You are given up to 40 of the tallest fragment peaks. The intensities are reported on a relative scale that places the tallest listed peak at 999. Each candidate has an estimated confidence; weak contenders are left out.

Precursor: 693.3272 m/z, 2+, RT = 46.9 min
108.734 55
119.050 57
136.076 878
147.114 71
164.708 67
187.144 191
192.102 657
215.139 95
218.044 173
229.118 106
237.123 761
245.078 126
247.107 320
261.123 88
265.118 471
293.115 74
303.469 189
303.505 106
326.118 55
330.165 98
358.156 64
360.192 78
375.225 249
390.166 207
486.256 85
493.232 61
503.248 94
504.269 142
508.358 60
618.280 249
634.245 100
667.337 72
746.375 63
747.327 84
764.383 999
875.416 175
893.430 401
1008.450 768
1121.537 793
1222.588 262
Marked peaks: y1 = 147.114; y3 = 375.225; y4 = 504.269; y5 = 667.337; y6 = 764.383; y7 = 893.430; y8 = 1008.450; y9 = 1121.537; y10 = 1222.588; b2 = 265.118; b4 = 493.232; y4-18 = 486.256; y6-18 = 746.375; y7-18 = 875.416; b2-18 = 247.107; b3-18 = 360.192; a2 = 237.123; TL-28 internal = 187.144; TL internal = 215.139; LD internal = 229.118; DE internal = 245.078; PY internal = 261.123; YE internal = 293.115; TLD internal = 330.165; EPY internal = 390.166; PYEL internal = 503.248; PYELD internal = 618.280; imm(Y) = 136.076
Peptide call: YTLDEPYELDK (firm)
Mods: none | Error: +0.0 ppm | Explained intensity: 83% | Bonds covered: 9 of 10 | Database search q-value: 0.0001 | Source protein: LD27185p (GstO2, Q7K206) | Precursor neutral mass: 1384.640 Da | Order taken from the database: L9-D10

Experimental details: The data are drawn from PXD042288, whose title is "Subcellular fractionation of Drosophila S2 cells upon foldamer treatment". The sample was sourced from Drosophila melanogaster. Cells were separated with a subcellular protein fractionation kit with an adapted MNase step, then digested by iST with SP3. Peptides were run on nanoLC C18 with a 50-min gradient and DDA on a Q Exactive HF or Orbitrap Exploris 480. Experimental condition: material: cultured cells; medium: Schneider's Drosophila medium; time: 48 h. Enzyme: trypsin. MS/MS on Q Exactive HF, fragmentation by HCD.